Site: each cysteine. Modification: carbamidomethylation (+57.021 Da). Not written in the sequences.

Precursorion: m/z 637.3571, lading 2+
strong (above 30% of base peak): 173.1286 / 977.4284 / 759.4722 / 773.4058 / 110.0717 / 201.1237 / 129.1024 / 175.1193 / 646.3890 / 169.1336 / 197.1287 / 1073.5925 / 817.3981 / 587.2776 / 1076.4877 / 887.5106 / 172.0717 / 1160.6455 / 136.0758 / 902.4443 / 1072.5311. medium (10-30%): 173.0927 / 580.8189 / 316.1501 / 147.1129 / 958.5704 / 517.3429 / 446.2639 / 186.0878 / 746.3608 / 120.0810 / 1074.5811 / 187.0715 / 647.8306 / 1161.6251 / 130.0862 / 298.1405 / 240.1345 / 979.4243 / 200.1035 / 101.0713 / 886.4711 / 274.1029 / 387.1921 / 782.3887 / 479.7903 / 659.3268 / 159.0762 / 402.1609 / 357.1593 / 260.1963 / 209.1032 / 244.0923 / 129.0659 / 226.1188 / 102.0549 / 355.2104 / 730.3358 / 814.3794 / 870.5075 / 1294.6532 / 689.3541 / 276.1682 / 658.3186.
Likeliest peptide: ISDAQIETLKR
Estimated probability: 99%
Mods: none
Monoisotopic mass: 1272.7038 Da
Backbone bonds with an ion: 8 of 10
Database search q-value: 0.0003
Fragment matches: imm Q 101.0713; imm E 102.0549; a2 173.1286; y1 175.1193; b2 201.1237; internal SDA 274.1029; b3-H2O 298.1405; b3 316.1501; b4 387.1921; internal SDAQ 402.1609; y8++ 479.7903; y4 517.3429; y10++ 580.8189; y5 646.3890; y6 759.4722; y7-NH3 870.5075; y8 958.5704; y9 1073.5925; y10 1160.6455
Likely also present: VPVCASCGGPIR, 2+, precursor 636.81. Ions: b2 197.1287; y6 659.3268; y7 746.3608; y8 817.3981; y9 977.4284

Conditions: In terms of species, the sample is from Dreissena rostriformis bugensis. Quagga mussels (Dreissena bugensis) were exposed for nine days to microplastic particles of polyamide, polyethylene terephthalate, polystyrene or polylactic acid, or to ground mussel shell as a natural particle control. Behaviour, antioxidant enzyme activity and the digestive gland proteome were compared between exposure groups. Proteolytic enzyme: trypsin. What were the spectra measured on? Q Exactive HF-X.